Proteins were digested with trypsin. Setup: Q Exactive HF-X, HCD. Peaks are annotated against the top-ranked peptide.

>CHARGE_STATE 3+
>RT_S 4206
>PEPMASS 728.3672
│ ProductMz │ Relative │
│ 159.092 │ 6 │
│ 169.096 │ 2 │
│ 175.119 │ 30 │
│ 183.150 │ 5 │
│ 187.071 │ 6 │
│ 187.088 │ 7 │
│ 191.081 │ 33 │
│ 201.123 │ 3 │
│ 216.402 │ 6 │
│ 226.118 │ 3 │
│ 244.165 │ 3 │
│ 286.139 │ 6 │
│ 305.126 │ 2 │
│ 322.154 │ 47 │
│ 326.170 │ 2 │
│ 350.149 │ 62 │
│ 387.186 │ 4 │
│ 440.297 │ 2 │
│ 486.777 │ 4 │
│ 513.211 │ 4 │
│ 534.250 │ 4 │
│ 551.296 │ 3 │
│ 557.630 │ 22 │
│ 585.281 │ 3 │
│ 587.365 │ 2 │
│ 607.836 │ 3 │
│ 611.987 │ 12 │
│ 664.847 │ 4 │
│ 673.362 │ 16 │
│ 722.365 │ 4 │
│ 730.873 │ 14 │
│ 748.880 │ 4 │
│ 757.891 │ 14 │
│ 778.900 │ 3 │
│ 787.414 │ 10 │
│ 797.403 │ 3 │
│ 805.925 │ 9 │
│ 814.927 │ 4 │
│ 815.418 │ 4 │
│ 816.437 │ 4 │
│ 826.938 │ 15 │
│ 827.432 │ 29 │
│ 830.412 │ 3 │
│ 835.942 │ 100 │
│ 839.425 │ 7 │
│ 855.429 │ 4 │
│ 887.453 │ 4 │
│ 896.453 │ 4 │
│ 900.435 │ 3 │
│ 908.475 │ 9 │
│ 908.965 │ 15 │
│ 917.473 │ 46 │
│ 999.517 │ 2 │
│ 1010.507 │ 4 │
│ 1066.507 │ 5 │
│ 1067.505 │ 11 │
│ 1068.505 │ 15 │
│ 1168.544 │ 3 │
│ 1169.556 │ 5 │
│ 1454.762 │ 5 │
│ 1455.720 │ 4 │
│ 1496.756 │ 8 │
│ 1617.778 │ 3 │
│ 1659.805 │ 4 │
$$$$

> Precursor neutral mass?
2182.080 Da. Working: subtract the proton mass 1.00728 from the m/z, then multiply by 3.

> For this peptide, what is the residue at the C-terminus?
R (arginine).

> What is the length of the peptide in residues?
The peptide has 17 residues.

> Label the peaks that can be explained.
175.119 = y1 +R, 816.437 = y7, 486.777 = y8^2 +R, 607.836 = y10^2 +LE, 673.362 = y11^2 +M, 730.873 = y12^2 +D, 787.414 = y13^2 +I, 835.942 = y14^2 +P, 557.630 = y14^3, 917.473 = y15^2 +Y, 611.987 = y15^3, 1010.507 = y16^2 +W, 350.149 = b2 +YW, 513.211 = b3 +Y, 664.847 = y11-NH3^2, 778.900 = y13-NH3^2, 826.938 = y14-H2O^2, 827.432 = y14-NH3^2, 908.475 = y15-H2O^2, 908.965 = y15-NH3^2, 322.154 = a2, 722.365 = precursor-H2O^3, 169.096 = PA internal, 226.118 = PAG internal, 326.170 = PID internal, 159.092 = imm W

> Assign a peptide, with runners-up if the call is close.
YWYPIDMLERPPAGYRR (very high, 99%)